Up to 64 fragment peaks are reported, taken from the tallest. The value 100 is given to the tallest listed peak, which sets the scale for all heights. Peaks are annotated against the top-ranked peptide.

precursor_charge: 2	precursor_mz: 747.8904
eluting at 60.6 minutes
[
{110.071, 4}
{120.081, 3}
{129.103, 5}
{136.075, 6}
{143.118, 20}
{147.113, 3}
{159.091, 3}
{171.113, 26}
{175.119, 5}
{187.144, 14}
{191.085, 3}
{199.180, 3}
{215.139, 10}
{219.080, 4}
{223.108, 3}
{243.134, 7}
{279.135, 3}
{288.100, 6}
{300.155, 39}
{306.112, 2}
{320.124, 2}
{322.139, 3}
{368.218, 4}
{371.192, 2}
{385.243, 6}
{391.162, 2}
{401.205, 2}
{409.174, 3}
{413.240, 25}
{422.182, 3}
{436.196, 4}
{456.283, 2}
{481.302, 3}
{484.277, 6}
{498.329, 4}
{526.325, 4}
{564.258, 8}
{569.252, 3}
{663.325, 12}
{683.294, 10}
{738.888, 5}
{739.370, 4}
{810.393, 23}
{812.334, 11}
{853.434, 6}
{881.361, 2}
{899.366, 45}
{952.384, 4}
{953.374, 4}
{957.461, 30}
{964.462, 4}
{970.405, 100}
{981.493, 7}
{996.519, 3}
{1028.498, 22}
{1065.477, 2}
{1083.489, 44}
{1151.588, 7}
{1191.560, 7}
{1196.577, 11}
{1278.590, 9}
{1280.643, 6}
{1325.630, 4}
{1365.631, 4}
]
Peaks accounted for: 147.113 is y1 | 853.434 is y7 | 981.493 is y8 | 1280.643 is y11 | 215.139 is b2 | 401.205 is b4 | 129.103 is y1-H2O | 964.462 is y8-NH3 | 187.144 is a2 | 738.888 is p-H2O++ | 739.370 is p-NH3++ | 136.075 is imm Y
Match: TLEGIQYDN[Deamidated]SLLK [moderate]
Measured neutral mass: 1493.766 Da

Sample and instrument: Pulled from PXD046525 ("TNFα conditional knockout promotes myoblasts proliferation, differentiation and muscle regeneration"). Sample: Mus musculus. Experimental condition: material: primary myoblasts; genotype: floxed control (Tnf flox); time: 2 days differentiation; extract: nuclear protein fraction. Cleavage enzyme: trypsin. Fragmentation was carried out by HCD, with Orbitrap Exploris 480 as the instrument.